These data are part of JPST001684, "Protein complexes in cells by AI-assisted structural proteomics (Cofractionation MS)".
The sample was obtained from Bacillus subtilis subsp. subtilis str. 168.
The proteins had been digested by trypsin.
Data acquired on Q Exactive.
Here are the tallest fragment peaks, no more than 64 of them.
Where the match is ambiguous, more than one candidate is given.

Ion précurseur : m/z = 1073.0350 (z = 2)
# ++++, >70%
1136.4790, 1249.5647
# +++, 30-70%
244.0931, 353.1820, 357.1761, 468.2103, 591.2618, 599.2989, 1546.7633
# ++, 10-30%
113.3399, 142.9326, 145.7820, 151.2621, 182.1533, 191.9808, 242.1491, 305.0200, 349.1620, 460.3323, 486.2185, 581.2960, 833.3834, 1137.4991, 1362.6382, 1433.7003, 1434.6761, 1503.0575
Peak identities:
- 591.26: y_5+
- 833.38: y_7+
- 1136.48: y_10+
- 1249.56: y_11+
- 1362.64: y_12+
- 1433.70: y_13+
- 1546.76: y_14+
- 486.22: b_4+
- 599.30: b_5+
- 353.18: b_3-H2O+
- 468.21: b_4-H2O+
- 581.30: b_5-H2O+
- 242.15: internal LQ
- 244.09: internal QD
- 357.18: internal LQD
Rank 1: ELQDIIAILGMDELGE[+14.0157]EDK, probability 0.15 or ELQDIIAILGMDELGEE[+14.0157]DK, probability 0.15 or ELQDIIAILGMDELGEED[+14.0157]K, probability 0.05 or other, probability 0.65
Neutral mass: 2144.055 Da